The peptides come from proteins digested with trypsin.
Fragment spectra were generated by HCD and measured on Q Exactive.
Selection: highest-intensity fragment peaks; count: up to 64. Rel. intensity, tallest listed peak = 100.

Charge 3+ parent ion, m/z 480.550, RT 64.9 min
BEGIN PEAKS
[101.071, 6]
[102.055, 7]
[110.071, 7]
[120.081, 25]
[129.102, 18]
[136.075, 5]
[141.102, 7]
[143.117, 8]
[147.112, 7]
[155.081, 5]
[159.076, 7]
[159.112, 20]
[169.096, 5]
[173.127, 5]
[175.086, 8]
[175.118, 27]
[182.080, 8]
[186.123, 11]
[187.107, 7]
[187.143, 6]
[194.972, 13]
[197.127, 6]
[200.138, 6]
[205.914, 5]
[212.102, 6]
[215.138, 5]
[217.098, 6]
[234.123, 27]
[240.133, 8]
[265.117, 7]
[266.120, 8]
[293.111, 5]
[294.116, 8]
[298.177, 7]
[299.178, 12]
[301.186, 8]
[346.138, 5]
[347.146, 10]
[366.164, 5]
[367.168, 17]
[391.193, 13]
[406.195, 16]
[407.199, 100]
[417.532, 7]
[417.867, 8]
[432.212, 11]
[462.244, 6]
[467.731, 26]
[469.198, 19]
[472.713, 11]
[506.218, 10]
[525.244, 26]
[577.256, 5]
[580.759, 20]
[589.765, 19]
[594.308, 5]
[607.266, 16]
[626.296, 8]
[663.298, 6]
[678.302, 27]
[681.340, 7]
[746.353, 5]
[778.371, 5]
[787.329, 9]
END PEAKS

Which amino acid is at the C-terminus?
R = arginine.

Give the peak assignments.
* 175.12 = y1 +R
* 391.19 = y3 +SE
* 506.22 = y4 +D
* 607.27 = y5 +T
* 678.30 = y6 +A
* 432.21 = y7(2+) +K(cam)
* 467.73 = y8(2+) +A
* 525.24 = y9(2+) +D
* 589.77 = y10(2+) +E
* 663.30 = y11(2+) +F
* 580.76 = y10-18(2+)
* 234.12 = a2
* 102.06 = immonium E
* 120.08 = immonium F

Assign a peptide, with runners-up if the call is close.
NFEDAK(cam)ATDSER
P(correct): 90%

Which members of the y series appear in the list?
y1, y3, y4, y5, y6, y7, y8, y9, y10 and y11.

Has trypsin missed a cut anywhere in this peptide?
There are none.

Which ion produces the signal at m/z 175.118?
At m/z 175.118: y1, corresponding to the last residue (R), charge 1+.